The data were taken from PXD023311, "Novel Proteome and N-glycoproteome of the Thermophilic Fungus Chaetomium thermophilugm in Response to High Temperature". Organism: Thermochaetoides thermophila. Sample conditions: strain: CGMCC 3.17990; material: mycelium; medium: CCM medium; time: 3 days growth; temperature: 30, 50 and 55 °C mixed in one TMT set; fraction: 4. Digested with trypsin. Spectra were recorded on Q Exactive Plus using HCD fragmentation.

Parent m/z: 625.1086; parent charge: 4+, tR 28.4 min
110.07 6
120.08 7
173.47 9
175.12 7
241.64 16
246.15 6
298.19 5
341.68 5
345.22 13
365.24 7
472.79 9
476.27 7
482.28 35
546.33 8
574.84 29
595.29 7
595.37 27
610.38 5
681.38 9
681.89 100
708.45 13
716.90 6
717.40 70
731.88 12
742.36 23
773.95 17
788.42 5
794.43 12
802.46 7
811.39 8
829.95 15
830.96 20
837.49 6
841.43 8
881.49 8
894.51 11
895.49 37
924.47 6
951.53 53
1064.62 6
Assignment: [+229.1629]-VK[+229.1629]EEFGVDALGGELLHVAR (high, 99%)
Chemical formula: C107[13C]8H187N27[15N]2O32
Theoretical neutral mass: 2496.4106 Da
Error: -2.1 ppm
Intensity explained: 78%
Bond coverage: 14 of 18
From protein: Uncharacterized protein (CTHT_0073750, G0SHX9)
Protein positions: 178-196
Organism: Chaetomium thermophilum
Residues the ladder does not order: V1-E4, V7-D8
Labelled peaks: 110.07 -> imm H, 120.08 -> imm F, 175.12 -> y1, 241.64 -> y4^2, 246.15 -> y2, 298.19 -> y5^2, 345.22 -> y3, 472.79 -> b4^2, 476.27 -> y9^2, 482.28 -> y4, 546.33 -> b5^2, 574.84 -> b6^2, 595.37 -> y5, 681.89 -> b8^2, 708.45 -> y6, 717.40 -> b9^2, 773.95 -> b10^2, 802.46 -> b11^2, 830.96 -> b12^2, 837.49 -> y7, 894.51 -> y8, 895.49 -> b13^2, 951.53 -> y9, 1064.62 -> y10